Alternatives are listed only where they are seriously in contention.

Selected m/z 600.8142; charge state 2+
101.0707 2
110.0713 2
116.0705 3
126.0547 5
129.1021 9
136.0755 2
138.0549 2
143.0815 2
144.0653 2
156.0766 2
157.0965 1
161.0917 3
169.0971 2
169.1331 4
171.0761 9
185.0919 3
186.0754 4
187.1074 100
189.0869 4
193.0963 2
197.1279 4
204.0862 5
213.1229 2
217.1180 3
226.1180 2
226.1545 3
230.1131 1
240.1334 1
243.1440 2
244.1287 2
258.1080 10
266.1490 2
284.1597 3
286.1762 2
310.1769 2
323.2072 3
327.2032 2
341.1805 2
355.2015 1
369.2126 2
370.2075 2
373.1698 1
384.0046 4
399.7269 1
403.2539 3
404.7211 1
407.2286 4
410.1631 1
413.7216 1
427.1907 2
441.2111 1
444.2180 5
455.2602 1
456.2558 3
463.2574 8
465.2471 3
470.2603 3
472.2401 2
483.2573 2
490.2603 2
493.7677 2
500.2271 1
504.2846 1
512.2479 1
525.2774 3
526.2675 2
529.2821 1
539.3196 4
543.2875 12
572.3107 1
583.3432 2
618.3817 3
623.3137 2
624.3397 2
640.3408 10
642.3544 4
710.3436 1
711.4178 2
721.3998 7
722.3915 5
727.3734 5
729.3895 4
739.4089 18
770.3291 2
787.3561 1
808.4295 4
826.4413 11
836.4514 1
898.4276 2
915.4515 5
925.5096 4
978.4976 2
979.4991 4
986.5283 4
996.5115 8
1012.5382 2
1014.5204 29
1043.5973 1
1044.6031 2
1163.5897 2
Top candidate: STSPVSNNKVPA, 99%
Elemental formula: C50H85N15O19; Intensity explained: 55%; Backbone bonds with an ion: 8 of 11; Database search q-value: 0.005; Measured neutral mass: 1199.614 Da
Peak identities:
internal-SP-CO: 157.0965
a2: 161.0917
y2-H2O: 169.0971
internal-PV-CO: 169.1331
b2-H2O: 171.0761
internal-SP: 185.0919
y2: 187.1074
b2: 189.0869
internal-PV: 197.1279
internal-NK: 243.1440
b3-H2O: 258.1080
internal-SPV-H2O: 266.1490
internal-SPV: 284.1597
y3: 286.1762
b4: 373.1698
internal-SNNK: 444.2180
internal-NNKV: 456.2558
y9(2+): 463.2574
b5: 472.2401
internal-PVSNN: 512.2479
internal-PVSNNK: 640.3408
y6: 642.3544
y7: 729.3895
b8-NH3: 770.3291
b8: 787.3561
b9-NH3: 898.4276
b9: 915.4515
y9: 925.5096
a10: 986.5283
b10-H2O: 996.5115
y10: 1012.5382
b10: 1014.5204

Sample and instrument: Organism(s): Diaphorina citri. No protease digestion was performed before the peptides were measured. Acquisition instrument: Orbitrap Fusion Lumos.